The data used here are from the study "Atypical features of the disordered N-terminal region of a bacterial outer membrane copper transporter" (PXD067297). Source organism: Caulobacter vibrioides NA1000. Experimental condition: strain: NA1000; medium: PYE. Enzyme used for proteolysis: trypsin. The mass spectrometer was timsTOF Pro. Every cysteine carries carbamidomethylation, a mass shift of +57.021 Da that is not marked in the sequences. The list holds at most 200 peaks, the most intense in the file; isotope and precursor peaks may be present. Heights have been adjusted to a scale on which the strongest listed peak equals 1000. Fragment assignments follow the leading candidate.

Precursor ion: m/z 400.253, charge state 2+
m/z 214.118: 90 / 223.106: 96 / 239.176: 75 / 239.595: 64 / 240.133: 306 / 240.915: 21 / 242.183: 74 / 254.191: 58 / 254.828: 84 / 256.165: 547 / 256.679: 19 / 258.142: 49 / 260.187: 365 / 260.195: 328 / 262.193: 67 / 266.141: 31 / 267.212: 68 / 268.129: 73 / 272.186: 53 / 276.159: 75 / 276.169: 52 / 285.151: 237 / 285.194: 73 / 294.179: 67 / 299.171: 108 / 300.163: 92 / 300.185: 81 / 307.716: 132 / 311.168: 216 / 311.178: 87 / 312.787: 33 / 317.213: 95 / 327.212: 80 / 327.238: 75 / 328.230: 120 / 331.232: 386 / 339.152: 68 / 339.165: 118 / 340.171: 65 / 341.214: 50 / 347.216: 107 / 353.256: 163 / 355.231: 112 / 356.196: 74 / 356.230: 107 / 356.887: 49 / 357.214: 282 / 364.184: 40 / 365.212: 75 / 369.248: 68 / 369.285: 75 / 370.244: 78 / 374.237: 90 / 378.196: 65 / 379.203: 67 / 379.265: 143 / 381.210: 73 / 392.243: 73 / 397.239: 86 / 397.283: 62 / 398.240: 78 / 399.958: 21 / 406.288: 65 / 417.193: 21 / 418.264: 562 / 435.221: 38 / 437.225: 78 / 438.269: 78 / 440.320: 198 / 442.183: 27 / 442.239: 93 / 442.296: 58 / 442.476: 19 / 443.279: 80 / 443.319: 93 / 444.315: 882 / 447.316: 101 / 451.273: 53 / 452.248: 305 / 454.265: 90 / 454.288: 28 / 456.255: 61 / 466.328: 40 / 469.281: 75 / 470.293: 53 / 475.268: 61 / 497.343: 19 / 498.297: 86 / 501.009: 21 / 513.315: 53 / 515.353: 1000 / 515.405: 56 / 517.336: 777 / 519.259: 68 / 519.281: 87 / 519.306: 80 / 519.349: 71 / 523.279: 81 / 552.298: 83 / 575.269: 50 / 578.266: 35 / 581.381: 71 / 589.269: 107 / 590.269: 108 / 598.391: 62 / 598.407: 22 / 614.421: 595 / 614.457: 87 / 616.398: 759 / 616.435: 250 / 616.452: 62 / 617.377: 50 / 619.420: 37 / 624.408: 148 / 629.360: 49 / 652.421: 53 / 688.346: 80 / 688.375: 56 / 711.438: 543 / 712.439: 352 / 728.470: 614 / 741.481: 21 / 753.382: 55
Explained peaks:
- 260.195: y2
- 331.232: y3
- 444.315: y4
- 515.353: y5
- 614.421: y6
- 307.716: y6++
- 728.470: y7
- 285.151: b3
- 356.196: b4
- 469.281: b5
- 711.438: y7-NH3
- 268.129: b3-NH3
- 339.165: b4-NH3
- 451.273: b5-H2O
- 452.248: b5-NH3
- 523.279: b6-NH3
- 256.165: internal ALA
- 355.231: internal VALA
- 369.248: internal ALAL
- 398.240: internal NVAL
- 712.439: y7-NH3 M+1
Ranking: {"ANVALALK": "99%"}
Mods: none; Intensity explained: 40%; Bonds covered: 6 of 7; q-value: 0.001; Protein match: UTP--glucose-1-phosphate uridylyltransferase (CCNA_03752, A0A0H3CCD6); Location: 273-280; Organism: Caulobacter vibrioides